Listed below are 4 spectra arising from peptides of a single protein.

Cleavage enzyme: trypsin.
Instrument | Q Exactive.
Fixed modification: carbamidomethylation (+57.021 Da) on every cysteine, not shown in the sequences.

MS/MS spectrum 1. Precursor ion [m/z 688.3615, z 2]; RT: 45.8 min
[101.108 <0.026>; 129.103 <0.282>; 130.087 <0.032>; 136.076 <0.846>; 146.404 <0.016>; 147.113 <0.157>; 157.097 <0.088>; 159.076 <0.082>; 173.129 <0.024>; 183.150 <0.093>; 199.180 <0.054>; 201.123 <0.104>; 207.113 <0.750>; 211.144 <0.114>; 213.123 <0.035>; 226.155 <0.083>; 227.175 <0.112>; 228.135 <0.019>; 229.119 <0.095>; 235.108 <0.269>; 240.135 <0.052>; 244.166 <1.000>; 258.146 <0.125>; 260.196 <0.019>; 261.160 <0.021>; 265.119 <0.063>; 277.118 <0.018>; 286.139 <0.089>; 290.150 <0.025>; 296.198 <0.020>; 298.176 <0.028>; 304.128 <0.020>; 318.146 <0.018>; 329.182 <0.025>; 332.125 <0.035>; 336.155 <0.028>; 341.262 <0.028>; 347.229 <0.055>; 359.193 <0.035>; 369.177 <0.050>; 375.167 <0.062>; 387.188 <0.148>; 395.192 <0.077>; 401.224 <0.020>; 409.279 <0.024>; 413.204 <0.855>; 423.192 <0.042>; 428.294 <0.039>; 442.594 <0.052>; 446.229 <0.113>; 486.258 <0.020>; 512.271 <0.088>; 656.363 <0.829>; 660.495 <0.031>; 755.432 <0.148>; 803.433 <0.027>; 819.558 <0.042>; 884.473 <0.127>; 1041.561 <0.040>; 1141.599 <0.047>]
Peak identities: [(244.166, "y2"), (413.204, "int PLSD"), (136.076, "imm Y"), (656.363, "y6"), (207.113, "a2"), (129.103, "y1-H2O"), (235.108, "b2"), (147.113, "y1"), (755.432, "y7"), (387.188, "int TGVE"), (884.473, "y8"), (258.146, "int TGV"), (211.144, "int PL"), (446.229, "y4"), (201.123, "int LS"), (229.119, "int VE"), (183.150, "int PL-CO"), (286.139, "int GVE"), (157.097, "int GV"), (512.271, "y10-NH3 2+"), (226.155, "y2-H2O"), (159.076, "int TG"), (265.119, "int YT"), (375.167, "b4-H2O"), (240.135, "int TGV-H2O"), (359.193, "y3"), (130.087, "y1-NH3"), (336.155, "b3"), (298.176, "int PLS"), (101.108, "imm K"), (173.129, "int LS-CO"), (318.146, "b3-H2O")]
Candidate sequences:
1. AYTGVEVPLSDPK (99%)

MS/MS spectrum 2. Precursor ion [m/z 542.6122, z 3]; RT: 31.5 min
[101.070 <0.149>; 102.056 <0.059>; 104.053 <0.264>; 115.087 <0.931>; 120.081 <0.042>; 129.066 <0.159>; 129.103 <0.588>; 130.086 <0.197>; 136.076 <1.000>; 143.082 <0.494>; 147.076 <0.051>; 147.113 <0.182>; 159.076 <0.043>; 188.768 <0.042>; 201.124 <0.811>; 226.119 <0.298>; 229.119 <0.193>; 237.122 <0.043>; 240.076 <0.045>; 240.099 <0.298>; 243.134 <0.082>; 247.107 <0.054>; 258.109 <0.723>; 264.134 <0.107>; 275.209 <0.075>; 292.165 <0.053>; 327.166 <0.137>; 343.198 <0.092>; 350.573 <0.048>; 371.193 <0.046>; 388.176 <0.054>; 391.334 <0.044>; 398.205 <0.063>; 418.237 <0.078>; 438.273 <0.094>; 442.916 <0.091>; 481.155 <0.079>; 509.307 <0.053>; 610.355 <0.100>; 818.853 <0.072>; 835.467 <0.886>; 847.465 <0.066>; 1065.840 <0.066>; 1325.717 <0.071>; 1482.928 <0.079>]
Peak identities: [(136.076, "imm Y"), (115.087, "a2"), (835.467, "y7"), (201.124, "int DI-CO"), (258.109, "b3"), (129.103, "y1-H2O"), (143.082, "b2"), (226.119, "int PQ"), (240.099, "b3-H2O"), (130.086, "y1-NH3"), (229.119, "int DI"), (147.113, "y1"), (101.070, "imm Q"), (327.166, "int PQT"), (610.355, "y5"), (438.273, "y3"), (343.198, "a4"), (243.134, "int IE"), (418.237, "y7 2+"), (275.209, "y2"), (398.205, "int PQTA"), (102.056, "imm E"), (292.165, "int YK"), (509.307, "y4"), (371.193, "b4")]
Candidate sequences:
1. AADIEQYPQTAYKK (99%)

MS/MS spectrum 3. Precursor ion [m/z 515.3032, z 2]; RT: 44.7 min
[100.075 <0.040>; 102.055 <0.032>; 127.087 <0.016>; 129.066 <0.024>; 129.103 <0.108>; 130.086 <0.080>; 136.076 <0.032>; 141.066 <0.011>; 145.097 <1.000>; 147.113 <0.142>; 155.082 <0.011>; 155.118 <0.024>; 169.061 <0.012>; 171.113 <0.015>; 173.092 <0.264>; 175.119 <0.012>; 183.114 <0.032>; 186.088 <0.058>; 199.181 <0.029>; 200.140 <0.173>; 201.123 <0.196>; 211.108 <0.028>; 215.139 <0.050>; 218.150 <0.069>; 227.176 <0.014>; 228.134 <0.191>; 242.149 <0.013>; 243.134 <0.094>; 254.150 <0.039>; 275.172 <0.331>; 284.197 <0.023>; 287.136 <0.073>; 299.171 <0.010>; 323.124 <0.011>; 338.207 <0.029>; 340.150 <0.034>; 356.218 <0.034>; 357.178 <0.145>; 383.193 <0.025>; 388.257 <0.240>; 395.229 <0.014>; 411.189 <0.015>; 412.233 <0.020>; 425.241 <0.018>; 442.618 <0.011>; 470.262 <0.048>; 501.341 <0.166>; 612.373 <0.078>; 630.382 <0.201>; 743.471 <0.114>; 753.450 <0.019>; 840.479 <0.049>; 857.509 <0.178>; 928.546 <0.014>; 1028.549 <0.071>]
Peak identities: [(145.097, "a2"), (275.172, "y3"), (173.092, "b2"), (388.257, "y4"), (630.382, "y6"), (201.123, "y2-NH3"), (228.134, "int NL"), (857.509, "y8"), (200.140, "y2-H2O"), (501.341, "y5"), (357.178, "int NLE"), (147.113, "y1"), (743.471, "y7"), (129.103, "y1-H2O"), (243.134, "int LE"), (130.086, "y1-NH3"), (612.373, "y6-H2O"), (287.136, "b3"), (218.150, "y2"), (186.088, "int AN"), (215.139, "int LE-CO"), (840.479, "y8-NH3"), (470.262, "int NLEL"), (356.218, "int LEL"), (102.055, "imm E"), (199.181, "int LL-CO"), (338.207, "int LEL-H2O"), (383.193, "b4-NH3"), (129.066, "int GA"), (284.197, "int LLG"), (171.113, "int LG"), (928.546, "y9"), (227.176, "int LL"), (242.149, "int LGA"), (155.082, "b2-H2O"), (299.171, "int ANL")]
Candidate sequences:
1. TANLELLGAK (99%)

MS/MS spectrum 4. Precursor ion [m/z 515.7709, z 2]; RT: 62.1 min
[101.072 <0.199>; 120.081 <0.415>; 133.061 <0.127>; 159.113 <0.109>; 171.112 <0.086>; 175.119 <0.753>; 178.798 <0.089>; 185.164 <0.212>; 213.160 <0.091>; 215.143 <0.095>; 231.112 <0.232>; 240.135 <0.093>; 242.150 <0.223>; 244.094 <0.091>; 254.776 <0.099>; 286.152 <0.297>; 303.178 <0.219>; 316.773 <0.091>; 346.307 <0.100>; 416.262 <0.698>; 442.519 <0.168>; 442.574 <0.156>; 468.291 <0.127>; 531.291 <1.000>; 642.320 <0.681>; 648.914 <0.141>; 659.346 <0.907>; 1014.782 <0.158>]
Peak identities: [(531.291, "y4"), (659.346, "y5"), (175.119, "y1"), (416.262, "y3"), (642.320, "y5-NH3"), (120.081, "imm F"), (286.152, "y2-NH3"), (231.112, "a2"), (242.150, "int LQ"), (303.178, "y2"), (101.072, "imm Q"), (244.094, "int QD")]
Candidate sequences:
1. [Gln->pyro-Glu]-QFLQDIQR (99%)

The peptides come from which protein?
Outer membrane efflux protein (HMPREF9195_01034, A0AA87TF86, Treponema medium).

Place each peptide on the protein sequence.
QFLQDIQR (169-176), TANLELLGAK (215-224), AADIEQYPQTAYKK (269-282), AYTGVEVPLSDPK (343-355).

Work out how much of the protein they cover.
The coverage comes to 45 of 482 residues, or 9%.